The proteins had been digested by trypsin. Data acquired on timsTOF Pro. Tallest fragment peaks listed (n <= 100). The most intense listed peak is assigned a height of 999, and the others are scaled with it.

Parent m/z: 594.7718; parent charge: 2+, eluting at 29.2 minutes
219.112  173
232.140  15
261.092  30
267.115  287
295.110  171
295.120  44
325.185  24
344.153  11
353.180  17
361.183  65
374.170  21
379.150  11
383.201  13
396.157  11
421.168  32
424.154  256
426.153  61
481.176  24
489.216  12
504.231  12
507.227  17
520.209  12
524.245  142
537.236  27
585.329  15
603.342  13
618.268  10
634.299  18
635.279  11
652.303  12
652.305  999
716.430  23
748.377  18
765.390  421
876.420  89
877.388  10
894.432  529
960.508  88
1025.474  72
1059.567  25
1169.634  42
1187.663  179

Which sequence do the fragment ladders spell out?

Precursor (2+) at m/z 594.7718: neutral mass 1187.529 Da.

y fragments, read from the C-terminus, starting with one water and one proton (19.018):
y2 232.140: +213.122 = perhaps G + R, or N + V (order unknown)
y3 361.183: +129.043 = E
y4 524.245: +163.062 = Y
y? 652.305: +128.060 = perhaps Q, or A + G (order unknown)
y? 765.390: +113.085 = L/I
y? 894.432: +129.042 = E
y? 1025.474: +131.042 = M
The last y ion falls 163.06 short of MH+, which corresponds to Y

b ladder as read from the N-terminus, with a proton (1.007) as the base:
b2 295.110: +294.103 = perhaps F + M(+15.99), or M + Y (order unknown)
b3 424.154: +129.044 = E
b4 537.236: +113.082 = L/I

Sequence with mass gaps: YMEL[128.060]YE[213.122]. Any L could be I.

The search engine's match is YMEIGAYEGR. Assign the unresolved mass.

The gap of 128.060 is GA, calculated 128.059.
The gap of 213.122 is GR, calculated 213.123.
Peptide mass: 1187.528 Da (calculated).

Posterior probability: 0.99
Fragment assignments:
232.140,y2
261.092,int. ME
267.115,a2
295.110,b2
344.153,y3-NH3
361.183,y3
383.201,y7++
396.157,a3
424.154,b3
504.231,y9-H2O++
524.245,y4
537.236,b4
634.299,y6-H2O
635.279,y6-NH3
652.305,y6
765.390,y7
876.420,y8-H2O
894.432,y8
1025.474,y9